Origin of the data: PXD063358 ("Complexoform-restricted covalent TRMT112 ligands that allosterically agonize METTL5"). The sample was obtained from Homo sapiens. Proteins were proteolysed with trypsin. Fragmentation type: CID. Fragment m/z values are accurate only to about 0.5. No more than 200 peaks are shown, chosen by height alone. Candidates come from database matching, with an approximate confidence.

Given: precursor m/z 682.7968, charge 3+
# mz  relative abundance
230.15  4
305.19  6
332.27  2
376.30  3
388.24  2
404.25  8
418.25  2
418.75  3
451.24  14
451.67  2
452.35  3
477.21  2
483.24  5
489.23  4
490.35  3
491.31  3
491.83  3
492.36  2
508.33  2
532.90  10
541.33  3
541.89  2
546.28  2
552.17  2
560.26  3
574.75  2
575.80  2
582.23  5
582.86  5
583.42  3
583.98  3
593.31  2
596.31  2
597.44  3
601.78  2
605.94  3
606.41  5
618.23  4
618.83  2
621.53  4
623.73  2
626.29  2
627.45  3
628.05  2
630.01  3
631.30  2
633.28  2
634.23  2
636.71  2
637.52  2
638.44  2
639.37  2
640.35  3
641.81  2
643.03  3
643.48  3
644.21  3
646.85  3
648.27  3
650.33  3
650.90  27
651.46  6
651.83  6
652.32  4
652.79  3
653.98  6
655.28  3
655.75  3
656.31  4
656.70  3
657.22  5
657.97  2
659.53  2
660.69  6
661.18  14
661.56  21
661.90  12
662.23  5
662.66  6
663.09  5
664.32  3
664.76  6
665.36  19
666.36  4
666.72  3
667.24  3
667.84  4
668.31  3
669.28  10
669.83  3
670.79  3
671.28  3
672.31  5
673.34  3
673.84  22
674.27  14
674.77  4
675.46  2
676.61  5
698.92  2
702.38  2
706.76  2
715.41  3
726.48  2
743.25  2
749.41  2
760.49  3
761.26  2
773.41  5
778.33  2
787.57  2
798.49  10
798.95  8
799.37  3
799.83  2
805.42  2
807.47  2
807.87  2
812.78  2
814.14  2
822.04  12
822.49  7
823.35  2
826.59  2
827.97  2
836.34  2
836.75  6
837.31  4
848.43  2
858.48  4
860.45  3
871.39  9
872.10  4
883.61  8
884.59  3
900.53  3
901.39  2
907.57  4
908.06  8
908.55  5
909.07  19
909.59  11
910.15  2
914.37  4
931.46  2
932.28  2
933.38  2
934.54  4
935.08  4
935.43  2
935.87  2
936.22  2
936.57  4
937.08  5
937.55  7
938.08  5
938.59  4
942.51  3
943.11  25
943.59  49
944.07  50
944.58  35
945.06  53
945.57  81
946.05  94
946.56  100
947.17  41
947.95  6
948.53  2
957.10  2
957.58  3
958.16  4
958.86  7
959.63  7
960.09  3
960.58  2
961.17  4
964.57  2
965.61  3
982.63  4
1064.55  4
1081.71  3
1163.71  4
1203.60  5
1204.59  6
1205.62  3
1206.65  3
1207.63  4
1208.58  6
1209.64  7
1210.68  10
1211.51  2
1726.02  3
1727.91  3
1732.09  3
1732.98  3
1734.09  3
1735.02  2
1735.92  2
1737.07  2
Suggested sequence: (+304.21)-VK(+304.21)EVVK(+304.21)K(+304.21) - good
PTMs: a TMTpro tag on the N-terminus, a TMTpro tag on K2, a TMTpro tag on K6 and a TMTpro tag on K7; Molecular formula: C70[13C]28H172N14[15N]8O22; Theoretical neutral mass: 2045.3719 Da; Matched intensity: 7%; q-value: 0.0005; Measured neutral mass: 2045.369 Da
Ions assigned:
  404.25 b1
  451.24 y1
  532.90 b4^2 or b6^3
  798.49 b6^2
  822.04 y6^2
  883.61 y2
  884.59 y2 iso1
  982.63 y3
  1081.71 y4
  1163.71 b5
  1210.68 y5
  1211.51 y5 iso1